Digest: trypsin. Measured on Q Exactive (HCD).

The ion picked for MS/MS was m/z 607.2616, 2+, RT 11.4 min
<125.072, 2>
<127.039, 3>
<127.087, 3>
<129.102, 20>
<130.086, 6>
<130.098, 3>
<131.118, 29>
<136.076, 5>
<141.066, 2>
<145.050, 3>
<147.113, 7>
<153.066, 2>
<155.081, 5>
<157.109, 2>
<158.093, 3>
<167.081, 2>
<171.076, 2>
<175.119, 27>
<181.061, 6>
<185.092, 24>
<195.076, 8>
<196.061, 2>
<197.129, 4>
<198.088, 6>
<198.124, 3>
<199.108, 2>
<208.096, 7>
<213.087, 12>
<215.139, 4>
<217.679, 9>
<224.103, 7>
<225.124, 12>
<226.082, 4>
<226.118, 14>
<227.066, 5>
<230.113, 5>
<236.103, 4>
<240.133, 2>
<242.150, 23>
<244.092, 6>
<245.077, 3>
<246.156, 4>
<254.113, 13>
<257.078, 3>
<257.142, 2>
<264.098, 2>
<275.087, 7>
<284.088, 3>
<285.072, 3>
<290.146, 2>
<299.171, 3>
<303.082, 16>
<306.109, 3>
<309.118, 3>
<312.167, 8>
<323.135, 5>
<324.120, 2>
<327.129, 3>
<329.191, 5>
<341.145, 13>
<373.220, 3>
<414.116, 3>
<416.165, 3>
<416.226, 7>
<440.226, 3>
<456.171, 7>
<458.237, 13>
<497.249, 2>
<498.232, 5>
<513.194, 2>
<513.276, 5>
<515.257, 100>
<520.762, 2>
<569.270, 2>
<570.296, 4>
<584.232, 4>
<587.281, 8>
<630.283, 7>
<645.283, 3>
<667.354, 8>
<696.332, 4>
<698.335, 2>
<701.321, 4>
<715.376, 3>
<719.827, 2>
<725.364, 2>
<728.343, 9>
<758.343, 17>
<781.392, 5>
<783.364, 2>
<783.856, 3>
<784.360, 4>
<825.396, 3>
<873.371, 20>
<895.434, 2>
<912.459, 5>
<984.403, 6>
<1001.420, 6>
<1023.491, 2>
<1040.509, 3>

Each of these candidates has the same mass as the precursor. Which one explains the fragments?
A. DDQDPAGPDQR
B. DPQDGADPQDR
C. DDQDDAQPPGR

B, namely DPQDGADPQDR.

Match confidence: almost certain
Assigned peaks:
  515.257 y4
  175.119 y1
  185.092 a2
  873.371 y8
  758.343 y7
  341.145 b3
  213.087 b2
  195.076 b2-H2O
  630.283 y5
  456.171 b4
  984.403 y9-NH3
  244.092 int DGA
  1001.420 y9
  498.232 y4-NH3
  323.135 b3-H2O
  584.232 b6
  701.321 y6
  158.093 y1-NH3
  290.146 y2
  324.120 b3-NH3
  513.194 b5
  497.249 y4-H2O
  157.109 y1-H2O